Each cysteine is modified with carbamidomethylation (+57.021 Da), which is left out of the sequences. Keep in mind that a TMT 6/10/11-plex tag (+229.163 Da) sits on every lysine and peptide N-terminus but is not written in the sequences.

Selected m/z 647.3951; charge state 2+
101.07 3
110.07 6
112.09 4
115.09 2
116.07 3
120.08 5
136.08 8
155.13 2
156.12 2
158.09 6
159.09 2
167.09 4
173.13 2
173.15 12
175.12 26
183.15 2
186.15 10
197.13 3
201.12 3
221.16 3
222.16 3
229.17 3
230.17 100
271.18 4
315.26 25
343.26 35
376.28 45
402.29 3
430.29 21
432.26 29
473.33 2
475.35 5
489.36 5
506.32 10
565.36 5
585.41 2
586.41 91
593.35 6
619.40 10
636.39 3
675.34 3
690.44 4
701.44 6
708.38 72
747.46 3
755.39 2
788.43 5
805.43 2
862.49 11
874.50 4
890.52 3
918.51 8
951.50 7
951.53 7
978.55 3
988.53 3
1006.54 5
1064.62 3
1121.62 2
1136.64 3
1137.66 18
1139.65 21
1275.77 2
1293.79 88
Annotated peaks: 376.28 (y1), 489.36 (y2), 586.41 (y3), 701.44 (y4), 951.53 (y6), 343.26 (b1), 430.29 (b2), 593.35 (b3), 708.38 (b4), 805.43 (b5), 918.51 (b6), 315.26 (a1), 402.29 (a2), 565.36 (a3), 890.52 (a6), 1293.79 (precursor), 136.08 (imm. Y), 230.17 (cleaved tag)
First choice: LSYDPIK
Reliability: highly likely, 90%
Other candidates: LSYDPLK, less likely, 10%
Mods: only the fixed ones; Formula: C55[13C]8H102N10[15N]2O16; Calculated monoisotopic mass: 1292.7746 Da; Error: +0.8 ppm; From protein: Probable extra-cytoplasmic solute receptor (H16_A0592, Q0KE31); Measured neutral mass: 1292.776 Da

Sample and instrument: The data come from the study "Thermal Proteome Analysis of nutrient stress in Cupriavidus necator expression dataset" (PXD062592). This sample is of Cupriavidus necator H16 origin. Experimental condition: strain: H16; material: cells. Peptides were generated by digestion with trypsin. Note that the instrument was Q Exactive. Peaks come from MaxQuant's processed lists, in which most multiply charged fragments are given as 1+.